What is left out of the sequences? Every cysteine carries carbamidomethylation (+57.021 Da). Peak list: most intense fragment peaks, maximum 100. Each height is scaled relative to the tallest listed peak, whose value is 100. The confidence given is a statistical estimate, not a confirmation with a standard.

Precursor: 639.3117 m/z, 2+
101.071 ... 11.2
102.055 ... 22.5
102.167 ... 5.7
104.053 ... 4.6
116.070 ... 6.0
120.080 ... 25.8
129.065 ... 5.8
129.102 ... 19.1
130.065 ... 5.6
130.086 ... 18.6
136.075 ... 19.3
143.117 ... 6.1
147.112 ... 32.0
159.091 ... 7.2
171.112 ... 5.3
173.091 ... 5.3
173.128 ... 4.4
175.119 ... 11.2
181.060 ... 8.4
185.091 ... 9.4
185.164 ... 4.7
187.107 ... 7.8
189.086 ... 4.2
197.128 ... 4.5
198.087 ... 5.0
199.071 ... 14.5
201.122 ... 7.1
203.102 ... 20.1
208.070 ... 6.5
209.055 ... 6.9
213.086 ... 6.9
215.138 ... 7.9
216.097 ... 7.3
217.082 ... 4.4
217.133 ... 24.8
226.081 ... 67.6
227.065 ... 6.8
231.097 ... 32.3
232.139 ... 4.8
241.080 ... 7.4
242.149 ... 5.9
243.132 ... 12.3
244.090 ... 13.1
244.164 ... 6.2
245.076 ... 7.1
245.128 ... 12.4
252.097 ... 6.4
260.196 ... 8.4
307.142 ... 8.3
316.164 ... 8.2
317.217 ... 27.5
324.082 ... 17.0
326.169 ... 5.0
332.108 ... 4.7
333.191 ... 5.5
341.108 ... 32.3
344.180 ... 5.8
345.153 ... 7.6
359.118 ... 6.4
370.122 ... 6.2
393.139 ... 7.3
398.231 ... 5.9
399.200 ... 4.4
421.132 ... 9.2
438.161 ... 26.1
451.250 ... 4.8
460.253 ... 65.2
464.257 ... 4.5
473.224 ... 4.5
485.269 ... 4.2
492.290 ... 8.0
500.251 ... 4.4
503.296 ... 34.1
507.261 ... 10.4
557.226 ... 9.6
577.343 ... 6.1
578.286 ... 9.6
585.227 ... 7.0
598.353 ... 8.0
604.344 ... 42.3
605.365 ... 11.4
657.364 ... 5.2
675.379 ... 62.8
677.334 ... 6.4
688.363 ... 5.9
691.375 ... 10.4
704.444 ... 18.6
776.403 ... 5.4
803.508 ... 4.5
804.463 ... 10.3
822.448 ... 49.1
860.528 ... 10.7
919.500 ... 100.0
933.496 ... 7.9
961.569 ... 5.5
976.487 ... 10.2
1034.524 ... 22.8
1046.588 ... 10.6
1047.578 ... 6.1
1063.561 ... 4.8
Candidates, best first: {"ENDPFATWGLK": "99%"}
Modifications: none
Molecular formula: C59H84N14O18
Calculated monoisotopic mass: 1276.6088 Da
Intensity explained: 60%
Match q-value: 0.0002
Ions assigned: 919.500 -> y8+; 226.081 -> b2-H2O+; 460.253 -> y8++; 675.379 -> y6+; 822.448 -> y7+; 604.344 -> y5+; 503.296 -> y4+; 341.108 -> b3-H2O+; 147.112 -> y1+; 317.217 -> y3+; 438.161 -> b4-H2O+; 120.080 -> immonium F; 217.133 -> int. PF-CO; 1034.524 -> y9+; 102.055 -> a1+; 129.102 -> y1-H2O+; 130.086 -> y1-NH3+; 244.090 -> b2+; 245.128 -> int. PF; 185.091 -> int. DP-CO; 260.196 -> y2+; 316.164 -> int. PFA; 345.153 -> int. TWG; 216.097 -> a2+; 159.091 -> immonium W; 585.227 -> b5-H2O+; 213.086 -> int. DP; 227.065 -> b2-NH3+; 359.118 -> b3+; 143.117 -> int. GL-CO; 173.091 -> int. AT; 171.112 -> int. GL; 657.364 -> y6-H2O+; 451.250 -> y8-H2O++

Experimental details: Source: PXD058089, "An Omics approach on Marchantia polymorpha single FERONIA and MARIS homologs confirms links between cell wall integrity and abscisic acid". The sample comes from Marchantia polymorpha. Experimental condition: run type: fraction series; material: thallus with rhizoids; pooled conditions: Tak-1, Tak-2, Mpfer-1, Mpmri-1; extract: strong cation exchange fractionation; fraction: SCX fraction 6. Proteolysis: trypsin. Instrument: Q Exactive Plus, HCD.